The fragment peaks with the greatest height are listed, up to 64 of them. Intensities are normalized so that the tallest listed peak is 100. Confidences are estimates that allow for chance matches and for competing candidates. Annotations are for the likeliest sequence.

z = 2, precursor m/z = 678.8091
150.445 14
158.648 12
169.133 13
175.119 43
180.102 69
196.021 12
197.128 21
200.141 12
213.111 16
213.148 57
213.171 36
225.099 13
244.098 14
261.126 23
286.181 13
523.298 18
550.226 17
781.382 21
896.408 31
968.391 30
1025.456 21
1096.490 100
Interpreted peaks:
y(4)	523.30
y(6)	781.38
y(7)	896.41
y(8)	1025.46
y(9)	1096.49
b(2)	261.13
b(2)-64	197.13
Match: LM[Oxidation]AEDEEGYRK, 99%
PTMs: oxidation on M2
Precursor error: +0.7 ppm
Matched intensity: 39%
Bond coverage: 5 of 10
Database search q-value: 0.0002

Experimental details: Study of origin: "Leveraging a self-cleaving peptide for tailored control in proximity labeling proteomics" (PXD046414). Sampled organism(s): Homo sapiens. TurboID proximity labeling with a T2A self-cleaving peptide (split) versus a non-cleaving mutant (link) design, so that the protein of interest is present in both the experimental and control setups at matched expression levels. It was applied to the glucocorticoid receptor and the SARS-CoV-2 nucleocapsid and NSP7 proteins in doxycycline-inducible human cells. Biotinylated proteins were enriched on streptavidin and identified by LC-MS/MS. Digested with trypsin. Which instrument? Q Exactive HF. Fragment peaks have been charge-reduced to 1+ wherever their charge could be determined.